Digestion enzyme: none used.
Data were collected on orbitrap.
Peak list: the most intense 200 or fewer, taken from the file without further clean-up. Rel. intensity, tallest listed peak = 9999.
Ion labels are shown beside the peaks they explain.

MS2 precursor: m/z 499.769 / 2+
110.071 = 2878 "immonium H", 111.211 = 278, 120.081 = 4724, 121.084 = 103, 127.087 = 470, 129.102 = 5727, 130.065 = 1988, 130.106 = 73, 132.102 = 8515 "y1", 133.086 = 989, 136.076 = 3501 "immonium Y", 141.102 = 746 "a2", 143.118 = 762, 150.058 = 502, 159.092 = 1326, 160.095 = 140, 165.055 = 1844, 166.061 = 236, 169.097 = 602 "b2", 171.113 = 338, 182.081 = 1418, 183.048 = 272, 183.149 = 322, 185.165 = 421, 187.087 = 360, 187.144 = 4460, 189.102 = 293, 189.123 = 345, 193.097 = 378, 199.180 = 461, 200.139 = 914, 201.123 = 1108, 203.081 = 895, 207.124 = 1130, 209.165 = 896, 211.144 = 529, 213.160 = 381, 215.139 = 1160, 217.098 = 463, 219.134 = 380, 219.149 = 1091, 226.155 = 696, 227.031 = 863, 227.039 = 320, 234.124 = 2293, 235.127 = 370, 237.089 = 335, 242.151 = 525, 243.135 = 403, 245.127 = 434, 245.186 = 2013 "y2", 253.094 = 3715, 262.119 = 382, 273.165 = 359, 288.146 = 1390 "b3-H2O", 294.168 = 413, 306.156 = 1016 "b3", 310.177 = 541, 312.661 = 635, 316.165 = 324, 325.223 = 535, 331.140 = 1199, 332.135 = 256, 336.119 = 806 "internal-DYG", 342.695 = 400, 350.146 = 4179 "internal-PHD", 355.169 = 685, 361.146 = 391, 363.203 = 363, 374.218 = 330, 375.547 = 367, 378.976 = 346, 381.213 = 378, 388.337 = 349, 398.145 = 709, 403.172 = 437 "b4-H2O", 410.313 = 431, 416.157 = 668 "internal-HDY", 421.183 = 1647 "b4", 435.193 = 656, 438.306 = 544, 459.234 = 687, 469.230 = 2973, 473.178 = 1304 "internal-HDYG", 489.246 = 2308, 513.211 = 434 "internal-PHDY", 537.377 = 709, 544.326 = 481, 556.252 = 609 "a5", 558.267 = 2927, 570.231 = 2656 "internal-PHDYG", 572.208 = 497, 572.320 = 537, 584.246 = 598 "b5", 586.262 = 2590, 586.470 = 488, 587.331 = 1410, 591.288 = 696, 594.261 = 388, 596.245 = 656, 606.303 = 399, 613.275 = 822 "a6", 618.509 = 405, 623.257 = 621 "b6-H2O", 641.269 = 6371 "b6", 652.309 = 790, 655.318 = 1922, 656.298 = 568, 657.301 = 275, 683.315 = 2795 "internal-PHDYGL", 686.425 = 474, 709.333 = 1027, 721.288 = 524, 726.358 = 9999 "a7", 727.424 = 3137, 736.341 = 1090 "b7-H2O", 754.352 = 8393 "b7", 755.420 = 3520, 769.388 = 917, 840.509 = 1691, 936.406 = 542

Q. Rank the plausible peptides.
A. {"APHDYGLIL": 0.99}

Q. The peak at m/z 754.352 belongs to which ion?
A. That's b7 at m/z 754.352, in other words the first 7 residues (APHDYGL), charge 1+.

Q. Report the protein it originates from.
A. Protein SEC13 homolog (SEC13, P55735), residues 112 to 120.

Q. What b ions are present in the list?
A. b2, b3, b4, b5, b6 and b7.

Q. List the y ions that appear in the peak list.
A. y1 and y2.